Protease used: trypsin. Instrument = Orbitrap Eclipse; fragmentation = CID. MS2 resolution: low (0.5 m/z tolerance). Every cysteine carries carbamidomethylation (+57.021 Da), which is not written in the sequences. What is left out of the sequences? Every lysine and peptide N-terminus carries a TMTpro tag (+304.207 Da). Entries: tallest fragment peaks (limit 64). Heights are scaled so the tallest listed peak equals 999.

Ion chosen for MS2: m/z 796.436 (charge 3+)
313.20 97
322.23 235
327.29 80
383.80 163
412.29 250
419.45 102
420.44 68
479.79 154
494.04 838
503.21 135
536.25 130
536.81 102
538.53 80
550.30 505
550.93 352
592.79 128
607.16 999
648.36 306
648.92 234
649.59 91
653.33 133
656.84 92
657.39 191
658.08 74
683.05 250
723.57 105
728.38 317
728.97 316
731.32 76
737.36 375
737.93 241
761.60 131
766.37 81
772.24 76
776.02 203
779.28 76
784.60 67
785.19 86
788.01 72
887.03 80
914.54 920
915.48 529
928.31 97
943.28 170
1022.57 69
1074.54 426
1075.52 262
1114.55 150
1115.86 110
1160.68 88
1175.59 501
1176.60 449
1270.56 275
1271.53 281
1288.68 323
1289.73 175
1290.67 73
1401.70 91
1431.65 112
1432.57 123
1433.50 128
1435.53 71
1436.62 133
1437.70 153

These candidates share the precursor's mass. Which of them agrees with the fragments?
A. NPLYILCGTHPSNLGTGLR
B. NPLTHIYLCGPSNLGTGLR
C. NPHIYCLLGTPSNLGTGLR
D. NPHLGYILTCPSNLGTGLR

(D)

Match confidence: confident, 99%
Fragment annotation:
b3^2+ or y3-H2O: 327.29
b4^2+: 383.80
b5^2+: 412.29
b1: 419.45
b6^2+: 494.04
y5: 503.21
b7^2+: 550.30
b8^2+: 607.16
b3: 653.33
b9^2+ or y18^3+: 657.39
b10-H2O^2+: 728.38
b10^2+: 737.36
b4: 766.37
y9: 914.54
y9 M+1: 915.48
b14^2+: 943.28
y10: 1074.54
y10 M+1: 1075.52
y11: 1175.59
y11 M+1: 1176.60
y12: 1288.68
y12 M+1: 1289.73
y13: 1401.70